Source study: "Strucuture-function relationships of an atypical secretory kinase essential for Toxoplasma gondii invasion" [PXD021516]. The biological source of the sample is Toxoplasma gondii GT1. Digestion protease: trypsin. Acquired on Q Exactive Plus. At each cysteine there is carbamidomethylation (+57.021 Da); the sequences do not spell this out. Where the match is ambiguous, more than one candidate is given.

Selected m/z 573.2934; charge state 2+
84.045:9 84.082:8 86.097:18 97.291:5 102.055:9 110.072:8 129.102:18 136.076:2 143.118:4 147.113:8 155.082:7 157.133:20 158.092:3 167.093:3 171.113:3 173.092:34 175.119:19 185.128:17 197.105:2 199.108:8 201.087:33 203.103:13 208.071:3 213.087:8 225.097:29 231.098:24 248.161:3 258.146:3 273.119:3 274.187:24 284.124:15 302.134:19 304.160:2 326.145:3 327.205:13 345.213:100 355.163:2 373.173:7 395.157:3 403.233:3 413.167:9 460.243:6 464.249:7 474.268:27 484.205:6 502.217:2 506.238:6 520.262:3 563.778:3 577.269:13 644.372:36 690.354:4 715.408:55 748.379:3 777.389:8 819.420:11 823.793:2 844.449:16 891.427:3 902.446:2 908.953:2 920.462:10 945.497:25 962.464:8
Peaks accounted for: 175.119 is y1 +R, 274.187 is y2 +V, 403.233 is y3 +E, 474.268 is y4 +A, 644.372 is y6 +AV, 715.408 is y7 +A, 844.449 is y8 +E, 945.497 is y9 +T, 201.087 is b2 +AE, 302.134 is b3 +T, 502.217 is b5 +EA, 158.092 is y1-NH3, 464.249 is y9-H2O++, 284.124 is b3-H2O, 413.167 is b4-H2O, 484.205 is b5-H2O, 173.092 is a2, 143.118 is internal AV-CO, 171.113 is internal AV, 203.103 is internal ET-CO, 213.087 is internal ET-H2O, 231.098 is internal ET, 373.173 is internal TEAA, 84.045 is E-H2O immonium, 102.055 is E immonium
Peptide candidates:
  AETEAAVAEVR: confident, 99%
Elemental formula: C47H80N14O19
Precursor error: -0.1 ppm
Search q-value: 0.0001